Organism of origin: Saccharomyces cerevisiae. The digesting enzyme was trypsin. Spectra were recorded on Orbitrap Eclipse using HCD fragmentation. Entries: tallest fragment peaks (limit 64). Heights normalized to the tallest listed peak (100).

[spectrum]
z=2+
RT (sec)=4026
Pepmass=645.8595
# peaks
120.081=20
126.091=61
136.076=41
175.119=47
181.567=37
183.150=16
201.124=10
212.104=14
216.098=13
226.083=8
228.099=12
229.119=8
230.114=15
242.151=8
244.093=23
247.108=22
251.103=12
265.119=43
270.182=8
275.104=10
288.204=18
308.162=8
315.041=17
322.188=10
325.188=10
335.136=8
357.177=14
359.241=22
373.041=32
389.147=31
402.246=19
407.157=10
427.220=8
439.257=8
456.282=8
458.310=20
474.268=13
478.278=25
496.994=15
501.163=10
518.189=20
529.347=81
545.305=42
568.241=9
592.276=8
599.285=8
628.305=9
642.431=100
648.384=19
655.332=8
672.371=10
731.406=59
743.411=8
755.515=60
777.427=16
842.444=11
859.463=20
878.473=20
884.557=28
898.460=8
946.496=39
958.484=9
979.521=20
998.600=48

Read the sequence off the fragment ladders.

The precursor's neutral mass is 1289.704 Da, given m/z 645.8595 and charge 2+.

The y ions, taken from the C-terminus, build up from water plus a proton (19.018):
y1 175.119: +156.101 = R
y2 288.204: +113.085 = L/I
y(n) 458.310: +170.106 = a gap that fits A + V, or G + L/I (order open)
y(n) 529.347: +71.037 = A
y(n) 642.431: +113.084 = L/I
y(n) 755.515: +113.084 = L/I
y(n) 884.557: +129.042 = E
y(n) 998.600: +114.043 = N
MH+ minus the last y ion: 292.11 = a gap that fits E + Y (order open)

That gives <292.11>NELLA<170.106>LR; these steps do not settle the rest. Read L as L or I.

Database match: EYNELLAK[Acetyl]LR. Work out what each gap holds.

The gap of 292.11 is EY, calculated 292.106.
The gap of 170.106 is K[Acetyl], calculated 170.106.
The whole peptide comes to 1289.698 Da, against 1289.704 measured.

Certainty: confident
Annotated peaks: 126.091 -> immonium K(ac)-NH3 | 136.076 -> immonium Y | 175.119 -> y(1) | 265.119 -> a(2) | 275.104 -> b(2)-H2O | 288.204 -> y(2) | 357.177 -> int. NEL | 389.147 -> b(3)-H2O | 407.157 -> b(3) | 458.310 -> y(3) | 518.189 -> b(4)-H2O | 529.347 -> y(4) | 642.431 -> y(5) | 755.515 -> y(6) | 884.557 -> y(7) | 998.600 -> y(8)